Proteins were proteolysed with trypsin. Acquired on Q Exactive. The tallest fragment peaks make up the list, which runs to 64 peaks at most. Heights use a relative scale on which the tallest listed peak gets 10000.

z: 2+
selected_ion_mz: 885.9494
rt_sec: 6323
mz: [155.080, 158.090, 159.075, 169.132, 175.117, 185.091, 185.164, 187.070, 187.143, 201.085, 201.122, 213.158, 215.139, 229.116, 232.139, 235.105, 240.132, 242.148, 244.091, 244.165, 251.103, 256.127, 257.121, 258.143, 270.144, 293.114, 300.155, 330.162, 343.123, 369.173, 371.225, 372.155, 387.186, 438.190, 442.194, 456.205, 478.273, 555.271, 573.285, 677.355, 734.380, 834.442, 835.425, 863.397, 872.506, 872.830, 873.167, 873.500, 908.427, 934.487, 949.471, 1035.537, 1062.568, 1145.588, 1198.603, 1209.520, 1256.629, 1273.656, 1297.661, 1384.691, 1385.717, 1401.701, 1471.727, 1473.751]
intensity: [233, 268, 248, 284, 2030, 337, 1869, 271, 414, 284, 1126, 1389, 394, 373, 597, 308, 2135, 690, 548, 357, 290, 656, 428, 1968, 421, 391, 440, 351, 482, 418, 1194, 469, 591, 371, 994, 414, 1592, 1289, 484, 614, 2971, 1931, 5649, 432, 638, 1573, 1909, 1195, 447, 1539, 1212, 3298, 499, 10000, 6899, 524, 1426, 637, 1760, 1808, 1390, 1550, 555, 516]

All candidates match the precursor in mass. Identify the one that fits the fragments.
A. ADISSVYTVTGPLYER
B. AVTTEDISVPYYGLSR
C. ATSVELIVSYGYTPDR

Answer: A

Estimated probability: 99%
Matched peaks: 1198.603 y10; 835.425 y7; 1035.537 y9; 734.380 y6; 175.117 y1; 1384.691 y12; 1297.661 y11; 934.487 y8; 555.271 b6-18; 201.122 int(IS); 256.127 int(TGP); 677.355 y5; 387.186 b4; 1471.727 y13; 573.285 b6; 300.155 b3; 369.173 b4-18; 456.205 b5-18; 229.116 int(DI); 187.070 b2; 158.090 y1-17; 159.075 a2; 155.080 int(GP)
Probably mixed in: ASVLQQPVENIDFVGR (2+, m/z 886.47): 232.139 y2; 258.143 b3; 371.225 b4; 478.273 y4; 949.471 y8; 1145.588 y10; 1401.701 y12